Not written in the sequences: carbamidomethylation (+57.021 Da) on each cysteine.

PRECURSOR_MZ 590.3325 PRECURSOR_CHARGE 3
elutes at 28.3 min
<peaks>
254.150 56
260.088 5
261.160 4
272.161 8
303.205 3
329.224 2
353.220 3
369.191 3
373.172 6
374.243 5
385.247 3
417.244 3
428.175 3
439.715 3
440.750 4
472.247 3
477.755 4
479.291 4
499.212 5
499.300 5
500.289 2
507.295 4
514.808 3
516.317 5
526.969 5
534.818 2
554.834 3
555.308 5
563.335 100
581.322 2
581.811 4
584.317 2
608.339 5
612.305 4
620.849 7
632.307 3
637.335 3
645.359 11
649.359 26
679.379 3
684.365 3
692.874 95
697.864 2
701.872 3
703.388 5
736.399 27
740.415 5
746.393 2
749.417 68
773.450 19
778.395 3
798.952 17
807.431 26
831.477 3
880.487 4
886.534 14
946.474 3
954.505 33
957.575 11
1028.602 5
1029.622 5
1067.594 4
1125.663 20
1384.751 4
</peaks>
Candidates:
1) ATVLSGDPAALKEVLER	99%
Mass error: +1.5 ppm | Bond coverage: 13 of 16 | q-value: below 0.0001
Labelled peaks:
- 254.15: b3-18
- 260.09: int. SGD
- 272.16: b3
- 353.22: int. PAAL
- 373.17: int. LSGD
- 385.25: b4
- 417.24: y3
- 479.29: y8^2
- 514.81: y9^2
- 516.32: y4
- 563.34: y10^2
- 620.85: y11^2
- 645.36: y5
- 649.36: y12^2
- 684.37: y13-17^2
- 692.87: y13^2
- 740.42: y14-18^2
- 749.42: y14^2
- 773.45: y6
- 798.95: y15^2
- 886.53: y7
- 957.58: y8
- 1028.60: y9
- 1125.66: y10
- 1384.75: y13

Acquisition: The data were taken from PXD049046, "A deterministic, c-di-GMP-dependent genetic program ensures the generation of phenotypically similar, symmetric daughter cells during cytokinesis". The sample material stems from Myxococcus xanthus. The study asks how the diguanylate cyclase DmxA is recruited to the cell division site in Myxococcus xanthus and how its cytokinesis-timed c-di-GMP burst yields phenotypically similar daughter cells. Proximity labelling with miniTurbo-tagged baits (DmxA, FtsK) versus an sfGFP-miniTurbo control was used in cephalexin-treated cells to find divisome partners. Recorded for this sample: material: cells; treatment: biotin 100 µM and cephalexin 35 µg/ml; time: 4 h; medium: 1% CTT liquid medium; extract: streptavidin enrichment of biotinylated proteins, on-bead tryptic digest. The proteins were cleaved with trypsin. The measurements used Orbitrap Exploris 480 as the mass spectrometer and HCD for fragmentation.